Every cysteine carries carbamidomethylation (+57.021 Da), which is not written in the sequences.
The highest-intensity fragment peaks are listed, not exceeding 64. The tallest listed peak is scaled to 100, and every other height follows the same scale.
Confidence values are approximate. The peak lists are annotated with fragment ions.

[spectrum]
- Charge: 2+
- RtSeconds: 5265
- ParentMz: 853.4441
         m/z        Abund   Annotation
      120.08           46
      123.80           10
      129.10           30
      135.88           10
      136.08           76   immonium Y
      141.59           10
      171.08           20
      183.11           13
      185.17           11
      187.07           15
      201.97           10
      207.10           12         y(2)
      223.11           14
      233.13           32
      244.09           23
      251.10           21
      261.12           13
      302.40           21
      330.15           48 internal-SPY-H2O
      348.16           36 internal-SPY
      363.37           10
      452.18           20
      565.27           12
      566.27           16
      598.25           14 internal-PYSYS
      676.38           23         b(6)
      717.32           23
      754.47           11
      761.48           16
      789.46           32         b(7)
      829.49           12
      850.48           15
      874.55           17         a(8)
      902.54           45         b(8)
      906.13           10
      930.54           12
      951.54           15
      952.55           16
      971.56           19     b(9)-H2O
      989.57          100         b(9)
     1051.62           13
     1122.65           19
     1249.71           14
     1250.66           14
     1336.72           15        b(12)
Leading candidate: RYTIAALLSPYSYST
Assignment confidence: secure
Mods: none
Elemental formula: C79H120N18O24
Error: +0.8 ppm
Share of listed intensity explained: 44%
Backbone bonds with an ion: 6 of 14
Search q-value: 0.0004
Protein's organism: Homo sapiens
Precursor neutral mass: 1704.874 Da
Cleavage: one end was not made by the enzyme
Order taken from the database: R1-A6, P10-S12, S14-T15

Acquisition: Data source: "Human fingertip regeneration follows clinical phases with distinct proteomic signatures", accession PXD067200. Source organism: Homo sapiens. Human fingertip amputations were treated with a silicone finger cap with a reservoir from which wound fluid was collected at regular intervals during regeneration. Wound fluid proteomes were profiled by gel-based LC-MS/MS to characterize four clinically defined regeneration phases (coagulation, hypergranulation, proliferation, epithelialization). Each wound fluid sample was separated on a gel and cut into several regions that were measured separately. Proteins were cut into peptides with trypsin. Instrument = Q Exactive HF.